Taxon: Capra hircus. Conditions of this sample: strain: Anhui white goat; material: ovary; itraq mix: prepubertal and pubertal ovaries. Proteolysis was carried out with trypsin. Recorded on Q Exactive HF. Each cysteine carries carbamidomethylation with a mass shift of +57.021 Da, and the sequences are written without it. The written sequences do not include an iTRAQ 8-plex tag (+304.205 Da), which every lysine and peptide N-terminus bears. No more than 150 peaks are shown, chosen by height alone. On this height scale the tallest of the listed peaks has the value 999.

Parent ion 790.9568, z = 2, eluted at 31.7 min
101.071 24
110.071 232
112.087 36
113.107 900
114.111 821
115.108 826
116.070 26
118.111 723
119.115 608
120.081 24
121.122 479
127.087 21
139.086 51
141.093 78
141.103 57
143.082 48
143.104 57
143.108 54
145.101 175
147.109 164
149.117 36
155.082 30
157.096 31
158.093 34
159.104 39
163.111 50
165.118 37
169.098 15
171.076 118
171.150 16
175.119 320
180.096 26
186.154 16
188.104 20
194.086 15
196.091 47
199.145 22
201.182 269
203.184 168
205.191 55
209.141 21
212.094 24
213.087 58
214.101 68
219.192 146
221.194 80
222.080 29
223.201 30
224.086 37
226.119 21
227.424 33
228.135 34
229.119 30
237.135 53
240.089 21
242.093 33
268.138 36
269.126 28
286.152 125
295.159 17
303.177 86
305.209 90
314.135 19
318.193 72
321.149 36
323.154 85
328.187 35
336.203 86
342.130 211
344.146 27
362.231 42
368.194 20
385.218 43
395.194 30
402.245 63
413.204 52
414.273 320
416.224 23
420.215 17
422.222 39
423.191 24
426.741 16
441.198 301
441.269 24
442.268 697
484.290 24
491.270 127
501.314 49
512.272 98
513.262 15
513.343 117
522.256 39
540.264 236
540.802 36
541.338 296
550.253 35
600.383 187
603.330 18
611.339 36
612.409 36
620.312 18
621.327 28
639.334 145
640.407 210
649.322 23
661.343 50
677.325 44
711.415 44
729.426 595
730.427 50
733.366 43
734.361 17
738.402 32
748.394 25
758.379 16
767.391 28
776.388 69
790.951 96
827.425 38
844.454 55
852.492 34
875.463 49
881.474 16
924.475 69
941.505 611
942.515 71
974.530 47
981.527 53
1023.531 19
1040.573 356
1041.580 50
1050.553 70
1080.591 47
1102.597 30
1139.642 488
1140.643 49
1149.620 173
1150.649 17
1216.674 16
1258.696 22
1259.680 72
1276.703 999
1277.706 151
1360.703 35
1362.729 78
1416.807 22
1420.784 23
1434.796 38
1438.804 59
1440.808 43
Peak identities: 101.071 is immonium Q, 110.071 is immonium H, 112.087 is immonium R-NH3, 113.107 is tag reporter, 114.111 is tag reporter, 115.108 is tag reporter, 118.111 is tag reporter, 119.115 is tag reporter, 121.122 is tag reporter, 158.093 is y(1)-NH3, 171.150 is int. VV-CO, 175.119 is y(1), 199.145 is int. VV, 213.087 is int. PN(deam), 228.135 is int. VQ, 229.119 is int. EV, 286.152 is y(2)-NH3, 303.177 is y(2), 328.187 is int. EVV, 342.130 is int. PN(deam)E, 344.146 is int. N(deam)EV, 385.218 is y(3)-NH3, 402.245 is y(3), 414.273 is a(1), 441.198 is int. VPN(deam)E, 442.268 is b(1), 484.290 is y(4)-NH3, 491.270 is b(6)^2, 501.314 is y(4), 512.272 is y(9)-NH3^2, 513.343 is a(2), 540.264 is int. PN(deam)EVV, 540.802 is b(7)^2, 541.338 is b(2), 600.383 is y(5), 612.409 is a(3), 639.334 is int. PN(deam)EVVV, 640.407 is b(3), 711.415 is y(6)-H2O, 729.426 is y(6), 730.427 is y(6) 13C, 827.425 is y(7)-NH3, 844.454 is y(7), 852.492 is b(5), 924.475 is y(8)-NH3, 941.505 is y(8), 942.515 is y(8) 13C, 981.527 is b(6), 1040.573 is y(9), 1041.580 is y(9) 13C, 1080.591 is b(7), 1139.642 is y(10), 1140.643 is y(10) 13C
Peptide matches:
1) HVVPN(deam)EVVVQR, probability 99%
Modified residues: deamidation on N5; Molecular formula: C63[13C]7H117N20[15N]O20; Precursor error: +0.1 ppm; Backbone bonds with an ion: 10 of 10; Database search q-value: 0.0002; Stretches of unproven order: none